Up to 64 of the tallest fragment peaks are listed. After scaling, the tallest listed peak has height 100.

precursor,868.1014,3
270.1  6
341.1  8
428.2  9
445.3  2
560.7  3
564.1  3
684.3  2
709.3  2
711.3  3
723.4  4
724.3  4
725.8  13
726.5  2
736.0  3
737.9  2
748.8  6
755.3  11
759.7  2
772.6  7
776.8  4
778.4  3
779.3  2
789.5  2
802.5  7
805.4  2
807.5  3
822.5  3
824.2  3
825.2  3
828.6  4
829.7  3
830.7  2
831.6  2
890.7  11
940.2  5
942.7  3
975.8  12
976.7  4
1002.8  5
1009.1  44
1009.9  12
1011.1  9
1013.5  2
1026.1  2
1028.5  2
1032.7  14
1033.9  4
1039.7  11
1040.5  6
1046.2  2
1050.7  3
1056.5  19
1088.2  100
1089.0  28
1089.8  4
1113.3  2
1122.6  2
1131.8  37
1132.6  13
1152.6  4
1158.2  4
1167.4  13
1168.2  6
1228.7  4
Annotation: 890.7 is y16^2; 975.8 is y18^2 +AV; 1039.7 is y20^2 +GA; 1088.2 is y21^2 +P; 725.8 is y21^3; 1131.8 is y22^2 +S; 1167.4 is y23^2 +A; 270.1 is b3 +[Formyl]-GLA; 341.1 is b4 +A; 428.2 is b5 +S; 724.3 is b9; 684.3 is b15^2; 805.4 is b10-H2O
Sequence: [Formyl]-GLAASPGAAVGQIVFDADSAKEWSAR - 35%
Observed mass: 2601.282 Da

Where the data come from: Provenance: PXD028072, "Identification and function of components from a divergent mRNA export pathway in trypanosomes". Organism(s): Trypanosoma cruzi Dm28c. Proteins were proteolysed with trypsin. Tandem mass spectra were obtained on LTQ Orbitrap XL ETD. MS2 resolution: low (0.5 m/z tolerance).